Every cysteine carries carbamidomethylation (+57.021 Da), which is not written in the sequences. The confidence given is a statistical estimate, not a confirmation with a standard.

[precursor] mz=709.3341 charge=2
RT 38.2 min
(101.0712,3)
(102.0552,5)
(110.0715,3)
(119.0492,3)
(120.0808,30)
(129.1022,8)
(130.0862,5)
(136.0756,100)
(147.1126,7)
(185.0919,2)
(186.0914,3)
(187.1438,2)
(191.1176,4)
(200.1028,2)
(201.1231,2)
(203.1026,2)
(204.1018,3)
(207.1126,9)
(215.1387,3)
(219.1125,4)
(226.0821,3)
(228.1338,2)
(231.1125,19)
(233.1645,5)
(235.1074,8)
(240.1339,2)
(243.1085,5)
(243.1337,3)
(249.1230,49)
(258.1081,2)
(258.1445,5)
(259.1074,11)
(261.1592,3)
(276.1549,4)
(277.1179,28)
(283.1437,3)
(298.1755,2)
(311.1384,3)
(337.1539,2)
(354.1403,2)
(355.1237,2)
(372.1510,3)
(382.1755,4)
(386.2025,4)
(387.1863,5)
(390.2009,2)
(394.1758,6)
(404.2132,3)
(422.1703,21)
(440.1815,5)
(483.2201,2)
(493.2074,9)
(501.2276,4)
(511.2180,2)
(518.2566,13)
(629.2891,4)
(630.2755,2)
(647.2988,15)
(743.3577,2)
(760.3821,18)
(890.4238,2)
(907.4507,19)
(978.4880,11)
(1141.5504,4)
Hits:
  EFYAFLENQEK, probability 99%
Formula: C66H92N14O21
Monoisotopic mass: 1416.6561 Da
Explained intensity: 89%
Backbone bonds with an ion: 9 of 10
Organism: Aliivibrio salmonicida
Order taken from the database: E1-F2
Ion assignments: 147.1126 y1+; 276.1549 y2+; 404.2132 y3+; 518.2566 y4+; 647.2988 y5+; 760.3821 y6+; 907.4507 y7+; 978.4880 y8+; 1141.5504 y9+; 277.1179 b2+; 440.1815 b3+; 511.2180 b4+; 129.1022 y1-H2O+; 130.0862 y1-NH3+; 258.1445 y2-H2O+; 386.2025 y3-H2O+; 387.1863 y3-NH3+; 501.2276 y4-NH3+; 629.2891 y5-H2O+; 630.2755 y5-NH3+; 743.3577 y6-NH3+; 890.4238 y7-NH3+; 259.1074 b2-H2O+; 422.1703 b3-H2O+; 493.2074 b4-H2O+; 102.0552 a1+; 249.1230 a2+; 483.2201 a4+; 191.1176 AF-CO internal; 207.1126 YA-CO internal; 215.1387 LE-CO internal; 219.1125 AF internal; 233.1645 FL-CO internal; 235.1074 YA internal; 243.1085 NQ internal; 243.1337 LE internal; 258.1081 QE internal; 261.1592 FL internal; 283.1437 FY-CO internal; 311.1384 FY internal; 354.1403 ENQ-H2O internal; 372.1510 ENQ internal; 382.1755 FYA internal; 390.2009 FLE internal; 101.0712 imm Q; 120.0808 imm F; 136.0756 imm Y

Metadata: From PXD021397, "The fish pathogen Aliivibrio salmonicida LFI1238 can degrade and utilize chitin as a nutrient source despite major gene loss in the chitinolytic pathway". In terms of species, the sample is from Aliivibrio salmonicida LFI1238. Conditions of this sample: strain: LFI1238; medium: minimal medium with 1% beta-chitin as sole carbon source; time: mid-exponential phase. The peptides result from digestion with trypsin. Instrument: Q Exactive (fragmentation by HCD).